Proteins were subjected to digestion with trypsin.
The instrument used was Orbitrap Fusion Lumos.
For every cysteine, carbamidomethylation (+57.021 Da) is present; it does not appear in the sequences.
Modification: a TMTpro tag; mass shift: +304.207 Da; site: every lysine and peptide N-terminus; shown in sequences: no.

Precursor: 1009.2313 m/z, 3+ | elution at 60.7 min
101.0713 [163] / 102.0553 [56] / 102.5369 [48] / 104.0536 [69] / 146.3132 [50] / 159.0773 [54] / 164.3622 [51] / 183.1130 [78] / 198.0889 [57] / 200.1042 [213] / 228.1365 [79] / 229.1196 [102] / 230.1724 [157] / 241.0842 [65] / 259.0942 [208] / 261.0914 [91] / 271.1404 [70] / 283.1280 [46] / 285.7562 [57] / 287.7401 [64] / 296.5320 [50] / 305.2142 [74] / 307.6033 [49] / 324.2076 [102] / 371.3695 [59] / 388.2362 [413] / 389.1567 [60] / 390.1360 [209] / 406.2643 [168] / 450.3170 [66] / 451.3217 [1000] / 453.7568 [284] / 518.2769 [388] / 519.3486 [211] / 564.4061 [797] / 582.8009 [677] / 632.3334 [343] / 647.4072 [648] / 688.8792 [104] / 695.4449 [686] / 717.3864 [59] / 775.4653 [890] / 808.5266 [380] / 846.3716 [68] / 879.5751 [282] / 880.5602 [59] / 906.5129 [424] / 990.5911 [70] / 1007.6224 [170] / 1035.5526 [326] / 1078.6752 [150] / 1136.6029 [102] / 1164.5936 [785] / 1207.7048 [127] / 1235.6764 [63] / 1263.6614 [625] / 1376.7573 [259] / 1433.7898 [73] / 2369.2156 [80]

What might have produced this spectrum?
TLQQMEEVLGSAQVEAQALMLK (99%)

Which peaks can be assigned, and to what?
y(1) at 451.32 | b(4) at 775.47 | y(2) at 564.41 | b(7) at 1164.59 | y(3) at 695.44 | b(3) at 647.41 | b(8) at 1263.66 | b(5) at 906.51 | y(4) at 808.53 | b(6) at 1035.55 | y(5) at 879.58 | b(9) at 1376.76 | int AQ at 200.10 | b(2) at 519.35 | int MEE at 390.14 | int EE at 259.09 | y(6) at 1007.62 | b(1) at 406.26 | Imm-Q at 101.07 | y(7) at 1078.68 | y(8) at 1207.70 | a(7) at 1136.60 | int EV at 229.12 | int ME at 261.09 | int QV at 228.14 | tag ion at 305.21 | b(10) at 1433.79 | y(6)-NH3 at 990.59 | int AQA at 271.14 | Imm-M at 104.05 | int EE-H2O at 241.08 | Imm-E at 102.06 | int SA at 159.08

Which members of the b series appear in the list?
b1, b2, b3, b4, b5, b6, b7, b8, b9 and b10.

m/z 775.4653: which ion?
Peak m/z 775.4653 -> b(4): the first 4 residues (TLQQ), charge 1+.

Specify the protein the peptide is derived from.
Tetratricopeptide repeat protein 5 (Ttc5, Q99LG4), residues 53 to 74.

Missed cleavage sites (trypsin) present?
The peptide contains none.